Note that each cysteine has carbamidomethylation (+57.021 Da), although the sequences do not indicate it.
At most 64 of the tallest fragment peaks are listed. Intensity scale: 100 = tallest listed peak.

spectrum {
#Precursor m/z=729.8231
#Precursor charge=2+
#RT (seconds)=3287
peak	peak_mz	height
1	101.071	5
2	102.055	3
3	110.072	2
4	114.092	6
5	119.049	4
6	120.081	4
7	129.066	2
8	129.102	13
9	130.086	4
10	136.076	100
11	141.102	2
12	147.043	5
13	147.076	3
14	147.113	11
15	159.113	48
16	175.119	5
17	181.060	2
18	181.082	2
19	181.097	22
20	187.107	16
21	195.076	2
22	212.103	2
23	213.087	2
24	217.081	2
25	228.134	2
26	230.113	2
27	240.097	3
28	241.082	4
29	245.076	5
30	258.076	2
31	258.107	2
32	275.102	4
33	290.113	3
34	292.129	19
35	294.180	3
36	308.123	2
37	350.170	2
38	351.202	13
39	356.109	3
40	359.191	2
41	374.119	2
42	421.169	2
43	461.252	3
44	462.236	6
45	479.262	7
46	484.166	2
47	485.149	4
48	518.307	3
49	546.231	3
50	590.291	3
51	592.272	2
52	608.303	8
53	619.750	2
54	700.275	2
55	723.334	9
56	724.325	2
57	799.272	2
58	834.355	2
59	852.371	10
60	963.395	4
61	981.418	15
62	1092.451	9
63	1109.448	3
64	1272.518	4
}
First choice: SVYQEEDEQGFK (prob. 99%)
Molecular formula: C63H91N15O25 | Precursor error: +0.4 ppm | Bonds covered: 10 of 11 | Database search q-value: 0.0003 | Observed mass: 1457.632 Da
Fragment ions:
101.07,immonium Q
102.06,immonium E
120.08,immonium F
129.10,y_1-18
130.09,y_1-17
136.08,immonium Y
147.11,y_1
159.11,a_2
187.11,b_2
217.08,int(ED-28)
230.11,int(QE-28)
240.10,int(QE-18)
245.08,int(ED)
258.11,int(QE)
292.13,int(YQ)
294.18,y_2
350.17,b_3
351.20,y_3
356.11,int(EED-18)
374.12,int(EED)
421.17,int(YQE)
461.25,y_4-18
462.24,y_4-17
479.26,y_4
546.23,y_9-18(2+)
590.29,y_5-18
608.30,y_5
723.33,y_6
834.36,y_7-18
852.37,y_7
963.40,y_8-18
981.42,y_8
1092.45,y_9-17

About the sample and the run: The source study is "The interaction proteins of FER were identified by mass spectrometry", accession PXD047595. The sample originates from Arabidopsis thaliana. The proteins had been digested by trypsin. Note that the data were acquired on Q Exactive Plus with HCD fragmentation.